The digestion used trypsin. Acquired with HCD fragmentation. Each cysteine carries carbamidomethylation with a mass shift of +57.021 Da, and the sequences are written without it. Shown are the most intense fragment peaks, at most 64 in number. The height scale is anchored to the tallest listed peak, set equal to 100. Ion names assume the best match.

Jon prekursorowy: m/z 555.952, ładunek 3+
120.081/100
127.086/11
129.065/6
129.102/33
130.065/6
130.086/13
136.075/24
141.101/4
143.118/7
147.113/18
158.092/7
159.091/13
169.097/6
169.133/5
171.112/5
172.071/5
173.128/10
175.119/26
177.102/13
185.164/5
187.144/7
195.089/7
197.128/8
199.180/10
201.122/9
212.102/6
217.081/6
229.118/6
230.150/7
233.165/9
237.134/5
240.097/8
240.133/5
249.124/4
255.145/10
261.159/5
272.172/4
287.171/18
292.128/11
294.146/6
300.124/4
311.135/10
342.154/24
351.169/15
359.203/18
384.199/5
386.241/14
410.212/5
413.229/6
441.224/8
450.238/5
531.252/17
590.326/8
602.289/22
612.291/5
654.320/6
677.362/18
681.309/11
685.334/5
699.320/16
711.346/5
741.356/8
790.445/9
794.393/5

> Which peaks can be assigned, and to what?
imm(F) 120.081 | y1-18 129.102 | y1-17 130.086 | y1 147.113 | a2 177.102 | y2-64 230.150 | y3-64 287.171 | internal SGF 292.128 | y2 294.146 | b3 342.154 | y3 351.169 | y4-64 386.241 | a4 413.229 | b4 441.224 | y4 450.238 | y6-64 590.326 | b6 612.291 | y6 654.320 | y7-64 677.362 | b7-18 681.309 | b7 699.320 | y7 741.356 | y8-64 790.445 | b8-18 794.393

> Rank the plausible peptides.
FGHVGNSILSGFVGM[Oxidation]K [high]

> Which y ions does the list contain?
y1, y2, y3, y4, y6 and y7.

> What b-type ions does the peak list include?
b3, b4, b6 and b7.

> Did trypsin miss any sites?
No missed cleavages.

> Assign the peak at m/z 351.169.
Peak at m/z 351.169, assigned y3: the last 3 residues (GMK), charge 1+.